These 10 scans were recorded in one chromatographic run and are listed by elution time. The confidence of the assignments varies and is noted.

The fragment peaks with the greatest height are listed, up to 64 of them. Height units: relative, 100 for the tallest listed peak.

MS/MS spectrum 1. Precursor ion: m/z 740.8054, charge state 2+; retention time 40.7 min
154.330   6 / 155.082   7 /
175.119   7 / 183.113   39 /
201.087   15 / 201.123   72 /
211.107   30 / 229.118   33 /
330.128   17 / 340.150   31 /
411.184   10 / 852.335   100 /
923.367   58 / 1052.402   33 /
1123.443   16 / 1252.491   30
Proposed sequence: EVEAEAPAADGEEAA, carrying a sodium ion in place of a proton (+21.982 Da) at an undetermined site
Est. probability: 40%
Annotation:
154.330   6 <n/a> / 155.082   7 <n/a> /
175.119   7 <n/a> / 183.113   39 <n/a> /
201.087   15 <internal-EA> / 201.123   72 <a2> /
211.107   30 <b2-18> / 229.118   33 <b2> /
330.128   17 <internal-EAE> / 340.150   31 <b3-18> /
411.184   10 <b4-18> / 852.335   100 <y9> /
923.367   58 <y10> / 1052.402   33 <y11> /
1123.443   16 <y12> / 1252.491   30 <y13>

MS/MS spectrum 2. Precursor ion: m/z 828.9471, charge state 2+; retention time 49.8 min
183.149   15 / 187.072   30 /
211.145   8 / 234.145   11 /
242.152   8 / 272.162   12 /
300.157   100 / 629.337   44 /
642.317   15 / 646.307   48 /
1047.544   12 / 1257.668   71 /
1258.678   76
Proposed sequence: GEIVPITATKPEADSK isolated at M+1
Est. probability: 90%
Explained intensity: 95% | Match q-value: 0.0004
Annotation:
183.149   15 <internal-PI-28> / 187.072   30 <b2> /
211.145   8 <internal-PI> / 234.145   11 <y2> /
242.152   8 <n/a> / 272.162   12 <a3> /
300.157   100 <b3> / 629.337   44 <y12^2> /
642.317   15 <n/a> / 646.307   48 <y6> /
1047.544   12 <y10> / 1257.668   71 <y12> /
1258.678   76 <y12 iso1>

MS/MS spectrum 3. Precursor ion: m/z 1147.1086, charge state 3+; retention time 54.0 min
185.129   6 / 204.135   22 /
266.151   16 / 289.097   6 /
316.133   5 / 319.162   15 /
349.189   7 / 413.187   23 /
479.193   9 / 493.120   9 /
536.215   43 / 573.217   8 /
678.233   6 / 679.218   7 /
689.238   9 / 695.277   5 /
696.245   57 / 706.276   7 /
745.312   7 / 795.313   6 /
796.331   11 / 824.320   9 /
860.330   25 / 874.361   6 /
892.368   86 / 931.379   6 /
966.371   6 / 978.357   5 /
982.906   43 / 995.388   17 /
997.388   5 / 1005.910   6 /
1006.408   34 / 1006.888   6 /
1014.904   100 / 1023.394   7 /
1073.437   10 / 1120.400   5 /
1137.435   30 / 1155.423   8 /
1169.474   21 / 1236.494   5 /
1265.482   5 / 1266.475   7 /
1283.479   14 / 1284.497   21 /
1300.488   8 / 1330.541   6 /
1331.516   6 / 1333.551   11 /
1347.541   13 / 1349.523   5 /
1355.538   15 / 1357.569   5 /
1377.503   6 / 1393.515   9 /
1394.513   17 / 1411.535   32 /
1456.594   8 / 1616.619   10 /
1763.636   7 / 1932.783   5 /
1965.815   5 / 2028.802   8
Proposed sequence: IATDMM(+31.99)EGNC(+57.02)QQPPAM(+15.99)C(+57.02)TADYNPVC(+57.02)GC(+57.02)DGK
Est. probability: 45%
Other candidates: IATDM(+31.99)MEGNC(+57.02)QQPPAM(+15.99)C(+57.02)TADYNPVC(+57.02)GC(+57.02)DGK, probability 40%
Annotation, assuming the first:
185.129   6 <b2> / 204.135   22 <y2> /
266.151   16 <internal-PPA> / 289.097   6 <internal-C(+57.02)Q> /
316.133   5 <internal-PAM(+15.99)> / 319.162   15 <y3> /
349.189   7 <n/a> / 413.187   23 <internal-PPAM(+15.99)> /
479.193   9 <y4> / 493.120   9 <internal-C(+57.02)GC(+57.02)D> /
536.215   43 <y5> / 573.217   8 <internal-PPAM(+15.99)C(+57.02)> /
678.233   6 <y6-18> / 679.218   7 <y6-17> /
689.238   9 <internal-PVC(+57.02)GC(+57.02)D> / 695.277   5 <b6> /
696.245   57 <y6> / 706.276   7 <n/a> /
745.312   7 <n/a> / 795.313   6 <y7> /
796.331   11 <n/a> / 824.320   9 <b7> /
860.330   25 <n/a> / 874.361   6 <y8-18> /
892.368   86 <y8> / 931.379   6 <n/a> /
966.371   6 <y17^2> / 978.357   5 <b9-17> /
982.906   43 <y18-64^2> / 995.388   17 <b9> /
997.388   5 <n/a> / 1005.910   6 <n/a> /
1006.408   34 <y9> / 1006.888   6 <n/a> /
1014.904   100 <y18^2> / 1023.394   7 <n/a> /
1073.437   10 <n/a> / 1120.400   5 <n/a> /
1137.435   30 <n/a> / 1155.423   8 <b10> /
1169.474   21 <y10> / 1236.494   5 <n/a> /
1265.482   5 <n/a> / 1266.475   7 <n/a> /
1283.479   14 <b11> / 1284.497   21 <y11> /
1300.488   8 <n/a> / 1330.541   6 <n/a> /
1331.516   6 <n/a> / 1333.551   11 <n/a> /
1347.541   13 <n/a> / 1349.523   5 <n/a> /
1355.538   15 <y12> / 1357.569   5 <n/a> /
1377.503   6 <n/a> / 1393.515   9 <b12-18> /
1394.513   17 <b12-17> / 1411.535   32 <b12> /
1456.594   8 <y13> / 1616.619   10 <y14> /
1763.636   7 <y15> / 1932.783   5 <n/a> /
1965.815   5 <n/a> / 2028.802   8 <y18>

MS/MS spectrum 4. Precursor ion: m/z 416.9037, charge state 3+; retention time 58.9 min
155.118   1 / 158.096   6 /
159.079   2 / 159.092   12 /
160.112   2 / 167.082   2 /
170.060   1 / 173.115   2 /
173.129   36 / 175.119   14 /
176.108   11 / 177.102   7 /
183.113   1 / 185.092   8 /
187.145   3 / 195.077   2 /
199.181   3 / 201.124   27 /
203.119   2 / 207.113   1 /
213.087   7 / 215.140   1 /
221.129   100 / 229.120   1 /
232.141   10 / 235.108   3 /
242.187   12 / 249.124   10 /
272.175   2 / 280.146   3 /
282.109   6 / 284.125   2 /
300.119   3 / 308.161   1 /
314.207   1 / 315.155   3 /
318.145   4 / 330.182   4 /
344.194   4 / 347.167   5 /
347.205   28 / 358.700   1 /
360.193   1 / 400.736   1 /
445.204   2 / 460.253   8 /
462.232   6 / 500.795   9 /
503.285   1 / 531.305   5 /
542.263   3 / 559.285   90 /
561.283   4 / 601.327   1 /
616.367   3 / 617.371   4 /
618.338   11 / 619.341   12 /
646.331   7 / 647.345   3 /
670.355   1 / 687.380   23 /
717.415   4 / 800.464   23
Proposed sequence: WPKGYLSAIGR isolated at M+1
Est. probability: 45%
Annotation:
155.118   1 <n/a> / 158.096   6 <n/a> /
159.079   2 <n/a> / 159.092   12 <immonium W> /
160.112   2 <n/a> / 167.082   2 <n/a> /
170.060   1 <n/a> / 173.115   2 <y3^2> /
173.129   36 <n/a> / 175.119   14 <y1> /
176.108   11 <n/a> / 177.102   7 <n/a> /
183.113   1 <n/a> / 185.092   8 <n/a> /
187.145   3 <n/a> / 195.077   2 <n/a> /
199.181   3 <n/a> / 201.124   27 <n/a> /
203.119   2 <n/a> / 207.113   1 <n/a> /
213.087   7 <n/a> / 215.140   1 <n/a> /
221.129   100 <n/a> / 229.120   1 <n/a> /
232.141   10 <y2> / 235.108   3 <n/a> /
242.187   12 <n/a> / 249.124   10 <n/a> /
272.175   2 <n/a> / 280.146   3 <n/a> /
282.109   6 <n/a> / 284.125   2 <n/a> /
300.119   3 <n/a> / 308.161   1 <n/a> /
314.207   1 <n/a> / 315.155   3 <n/a> /
318.145   4 <n/a> / 330.182   4 <n/a> /
344.194   4 <n/a> / 347.167   5 <n/a> /
347.205   28 <n/a> / 358.700   1 <n/a> /
360.193   1 <n/a> / 400.736   1 <n/a> /
445.204   2 <n/a> / 460.253   8 <n/a> /
462.232   6 <n/a> / 500.795   9 <n/a> /
503.285   1 <y5> / 531.305   5 <y10^2> /
542.263   3 <n/a> / 559.285   90 <n/a> /
561.283   4 <n/a> / 601.327   1 <n/a> /
616.367   3 <y6> / 617.371   4 <y6 iso1> /
618.338   11 <n/a> / 619.341   12 <n/a> /
646.331   7 <n/a> / 647.345   3 <n/a> /
670.355   1 <n/a> / 687.380   23 <n/a> /
717.415   4 <n/a> / 800.464   23 <n/a>

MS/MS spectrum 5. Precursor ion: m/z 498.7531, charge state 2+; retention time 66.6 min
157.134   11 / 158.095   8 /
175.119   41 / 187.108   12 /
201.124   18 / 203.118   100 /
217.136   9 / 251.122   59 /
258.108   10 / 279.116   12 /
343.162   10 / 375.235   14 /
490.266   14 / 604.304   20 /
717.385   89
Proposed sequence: FMLNDVTR isolated at M+1
Est. probability: 99%
Explained intensity: 67% | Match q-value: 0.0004
Annotation:
157.134   11 <n/a> / 158.095   8 <y1-17> /
175.119   41 <y1> / 187.108   12 <n/a> /
201.124   18 <internal-VT> / 203.118   100 <n/a> /
217.136   9 <n/a> / 251.122   59 <a2> /
258.108   10 <n/a> / 279.116   12 <b2> /
343.162   10 <internal-LND> / 375.235   14 <y3> /
490.266   14 <y4> / 604.304   20 <y5> /
717.385   89 <y6>

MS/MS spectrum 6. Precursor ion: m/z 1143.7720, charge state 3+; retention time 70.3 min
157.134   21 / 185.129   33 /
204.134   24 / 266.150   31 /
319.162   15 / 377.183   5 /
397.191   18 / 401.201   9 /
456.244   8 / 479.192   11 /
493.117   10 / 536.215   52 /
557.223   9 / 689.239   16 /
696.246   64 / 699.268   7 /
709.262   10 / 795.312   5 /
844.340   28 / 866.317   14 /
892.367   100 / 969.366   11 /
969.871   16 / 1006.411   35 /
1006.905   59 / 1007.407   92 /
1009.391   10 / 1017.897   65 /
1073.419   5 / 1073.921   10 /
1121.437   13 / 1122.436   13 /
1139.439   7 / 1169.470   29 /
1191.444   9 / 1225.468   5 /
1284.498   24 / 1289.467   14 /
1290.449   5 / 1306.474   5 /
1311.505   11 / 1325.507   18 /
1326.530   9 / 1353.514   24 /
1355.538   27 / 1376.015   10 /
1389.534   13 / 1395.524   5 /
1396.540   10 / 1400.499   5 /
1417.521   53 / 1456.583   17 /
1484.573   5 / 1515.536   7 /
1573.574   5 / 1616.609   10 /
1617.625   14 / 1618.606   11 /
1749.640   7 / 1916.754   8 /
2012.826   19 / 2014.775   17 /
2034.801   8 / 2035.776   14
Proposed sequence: unidentified

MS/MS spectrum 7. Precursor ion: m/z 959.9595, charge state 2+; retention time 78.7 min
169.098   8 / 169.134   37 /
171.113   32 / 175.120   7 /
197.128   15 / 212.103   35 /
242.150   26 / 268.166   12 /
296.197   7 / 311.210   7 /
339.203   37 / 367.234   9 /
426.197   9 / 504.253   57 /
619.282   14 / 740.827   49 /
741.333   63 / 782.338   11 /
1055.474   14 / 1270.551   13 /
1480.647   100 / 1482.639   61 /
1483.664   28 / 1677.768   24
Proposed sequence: VAAPVPNVDC(+57.02)LYDGGASGR isolated at M+1
Est. probability: 99%
Explained intensity: 77% | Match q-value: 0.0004
Annotation:
169.098   8 <internal-AP> / 169.134   37 <internal-PV-28> /
171.113   32 <b2> / 175.120   7 <y1> /
197.128   15 <internal-PV> / 212.103   35 <internal-PN> /
242.150   26 <b3> / 268.166   12 <internal-APV> /
296.197   7 <n/a> / 311.210   7 <a4> /
339.203   37 <b4> / 367.234   9 <n/a> /
426.197   9 <internal-PNVD> / 504.253   57 <y6> /
619.282   14 <y7> / 740.827   49 <y14^2> /
741.333   63 <y14^2 iso1> / 782.338   11 <y8> /
1055.474   14 <n/a> / 1270.551   13 <n/a> /
1480.647   100 <y14> / 1482.639   61 <n/a> /
1483.664   28 <n/a> / 1677.768   24 <n/a>

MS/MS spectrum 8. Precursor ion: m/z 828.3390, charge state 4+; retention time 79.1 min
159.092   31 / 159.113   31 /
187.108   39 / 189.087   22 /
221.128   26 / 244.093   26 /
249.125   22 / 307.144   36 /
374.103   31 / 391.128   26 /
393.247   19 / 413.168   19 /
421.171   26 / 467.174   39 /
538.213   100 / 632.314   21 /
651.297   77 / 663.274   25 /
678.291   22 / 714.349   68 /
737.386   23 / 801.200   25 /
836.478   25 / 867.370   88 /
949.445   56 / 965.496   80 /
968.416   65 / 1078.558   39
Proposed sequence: FTGDWATGYC(+57.02)STHNYGSGQSYTSELAC(+57.02)C(+57.02)K isolated at M+2
Est. probability: 80%
Other candidates: FTGDWATGYC(+57.02)STHN(+0.98)YGSGQSYTSELAC(+57.02)C(+57.02)K isolated at M+1, probability 10%
Annotation, assuming the first:
159.092   31 <immonium W> / 159.113   31 <n/a> /
187.108   39 <n/a> / 189.087   22 <internal-ST> /
221.128   26 <a2> / 244.093   26 <n/a> /
249.125   22 <b2> / 307.144   36 <y2> /
374.103   31 <n/a> / 391.128   26 <n/a> /
393.247   19 <n/a> / 413.168   19 <n/a> /
421.171   26 <b4> / 467.174   39 <y3> /
538.213   100 <y4> / 632.314   21 <n/a> /
651.297   77 <y5> / 663.274   25 <n/a> /
678.291   22 <b6> / 714.349   68 <n/a> /
737.386   23 <n/a> / 801.200   25 <n/a> /
836.478   25 <n/a> / 867.370   88 <y7> /
949.445   56 <n/a> / 965.496   80 <n/a> /
968.416   65 <y8> / 1078.558   39 <n/a>

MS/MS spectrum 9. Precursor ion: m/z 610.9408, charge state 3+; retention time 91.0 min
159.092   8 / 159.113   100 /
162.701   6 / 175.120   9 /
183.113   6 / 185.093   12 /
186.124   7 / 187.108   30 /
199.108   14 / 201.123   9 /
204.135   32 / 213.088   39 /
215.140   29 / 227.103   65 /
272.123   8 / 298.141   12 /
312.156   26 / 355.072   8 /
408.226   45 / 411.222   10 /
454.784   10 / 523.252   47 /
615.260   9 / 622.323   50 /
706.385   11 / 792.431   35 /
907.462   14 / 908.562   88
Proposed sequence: SVSDPEFC(+57.02)DGLVDGFGK isolated at M+2
Est. probability: 99%
Explained intensity: 69% | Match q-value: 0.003
Annotation:
159.092   8 <n/a> / 159.113   100 <a2> /
162.701   6 <n/a> / 175.120   9 <n/a> /
183.113   6 <n/a> / 185.093   12 <internal-DP-28> /
186.124   7 <y2-18> / 187.108   30 <b2> /
199.108   14 <internal-PE-28> / 201.123   9 <n/a> /
204.135   32 <y2> / 213.088   39 <internal-DP> /
215.140   29 <n/a> / 227.103   65 <internal-PE> /
272.123   8 <internal-VDG> / 298.141   12 <n/a> /
312.156   26 <n/a> / 355.072   8 <n/a> /
408.226   45 <y4> / 411.222   10 <n/a> /
454.784   10 <n/a> / 523.252   47 <y5> /
615.260   9 <b6> / 622.323   50 <y6> /
706.385   11 <n/a> / 792.431   35 <y8> /
907.462   14 <y9> / 908.562   88 <n/a>

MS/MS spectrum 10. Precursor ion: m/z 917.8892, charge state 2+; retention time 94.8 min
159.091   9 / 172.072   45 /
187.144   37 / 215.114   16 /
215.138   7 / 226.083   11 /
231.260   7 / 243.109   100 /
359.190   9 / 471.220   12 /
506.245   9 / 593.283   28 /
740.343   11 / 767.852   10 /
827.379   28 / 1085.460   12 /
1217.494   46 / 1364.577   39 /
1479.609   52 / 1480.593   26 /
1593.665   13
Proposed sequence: NGALDFGW(+31.99)DSFSEETK
Est. probability: 85%
Precursor error: -3.0 ppm | Explained intensity: 79% | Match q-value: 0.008
Annotation:
159.091   9 <immonium W> / 172.072   45 <b2> /
187.144   37 <n/a> / 215.114   16 <a3> /
215.138   7 <n/a> / 226.083   11 <b3-17> /
231.260   7 <n/a> / 243.109   100 <b3> /
359.190   9 <y3-18> / 471.220   12 <b5> /
506.245   9 <y4> / 593.283   28 <y5> /
740.343   11 <y6> / 767.852   10 <n/a> /
827.379   28 <y7> / 1085.460   12 <n/a> /
1217.494   46 <y10> / 1364.577   39 <y11> /
1479.609   52 <y12> / 1480.593   26 <n/a> /
1593.665   13 <n/a>

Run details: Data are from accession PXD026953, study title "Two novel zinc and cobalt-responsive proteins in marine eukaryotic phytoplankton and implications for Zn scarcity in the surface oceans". Sample conditions: organism: Thalassiosira pseudonana; strain: CCMP1335; material: whole cells; treatment: cobalt added (no zinc); time: log phase; medium: EDTA-buffered trace metal seawater medium. Digest: trypsin. The instrument was Q Exactive.